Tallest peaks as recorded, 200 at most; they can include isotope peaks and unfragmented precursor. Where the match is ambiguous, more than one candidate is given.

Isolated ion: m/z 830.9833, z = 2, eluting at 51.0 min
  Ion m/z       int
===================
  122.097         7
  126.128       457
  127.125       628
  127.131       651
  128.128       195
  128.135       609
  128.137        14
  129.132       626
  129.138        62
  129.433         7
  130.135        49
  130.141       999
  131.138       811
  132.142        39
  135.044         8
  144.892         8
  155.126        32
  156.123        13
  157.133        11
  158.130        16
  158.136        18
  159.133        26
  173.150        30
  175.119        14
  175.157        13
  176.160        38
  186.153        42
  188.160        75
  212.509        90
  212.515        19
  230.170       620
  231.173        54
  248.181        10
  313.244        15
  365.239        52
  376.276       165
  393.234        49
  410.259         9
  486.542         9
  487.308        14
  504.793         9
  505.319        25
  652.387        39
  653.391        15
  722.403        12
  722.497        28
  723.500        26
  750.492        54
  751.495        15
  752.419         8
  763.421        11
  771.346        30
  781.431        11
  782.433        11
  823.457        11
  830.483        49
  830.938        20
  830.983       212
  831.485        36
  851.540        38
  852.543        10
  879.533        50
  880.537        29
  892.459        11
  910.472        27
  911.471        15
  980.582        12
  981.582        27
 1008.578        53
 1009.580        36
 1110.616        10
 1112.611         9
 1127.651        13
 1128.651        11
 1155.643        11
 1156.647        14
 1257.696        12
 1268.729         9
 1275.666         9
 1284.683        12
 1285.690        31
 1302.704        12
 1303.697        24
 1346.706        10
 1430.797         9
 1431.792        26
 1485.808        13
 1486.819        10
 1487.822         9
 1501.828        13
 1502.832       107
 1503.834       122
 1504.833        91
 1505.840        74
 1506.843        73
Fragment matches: 126.13 tag reporter; 127.13 tag reporter; 127.13 tag reporter; 128.13 tag reporter; 128.14 tag reporter; 128.14 tag reporter; 129.13 tag reporter; 129.14 tag reporter; 130.14 tag reporter; 130.14 tag reporter; 131.14 tag reporter; 132.14 tag reporter isotope; 230.17 whole tag; 231.17 whole tag isotope; 365.24 a1; 376.28 y1; 393.23 b1; 487.31 y2-18; 504.79 b4(2+); 505.32 y2; 652.39 y3; 653.39 y3 isotope; 722.50 a2; 723.50 a2 isotope; 750.49 b2; 751.50 b2 isotope; 763.42 y4-18; 781.43 y4; 782.43 y4 isotope; 830.48 precursor(2+); 830.98 precursor(2+) isotope; 831.49 precursor(2+) 2nd isotope; 851.54 a3; 852.54 a3 isotope; 879.53 b3; 880.54 b3 isotope; 892.46 y5-18; 910.47 y5; 911.47 y5 isotope; 980.58 a4; 981.58 a4 isotope; 1008.58 b4; 1009.58 b4 isotope; 1127.65 a5; 1128.65 a5 isotope; 1155.64 b5; 1156.65 b5 isotope; 1284.68 b6; 1285.69 b6 isotope
Top hit: [TMT6plex]-YK[TMT6plex]EEFEK[TMT6plex] as its M+1 isotope
Reliability: 85%
Competing matches: something else, 15%
Formula: C69[13C]12H125N12[15N]3O21; Cleavages seen: 6 of 6; Precursor neutral mass: 1659.952 Da (M+1 peak)

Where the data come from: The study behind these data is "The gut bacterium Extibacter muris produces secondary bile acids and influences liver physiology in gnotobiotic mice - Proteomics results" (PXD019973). The sample is from Mus musculus. Conditions of this sample: material: liver. The digest was prepared with trypsin. The instrument in this experiment was Q Exactive HF.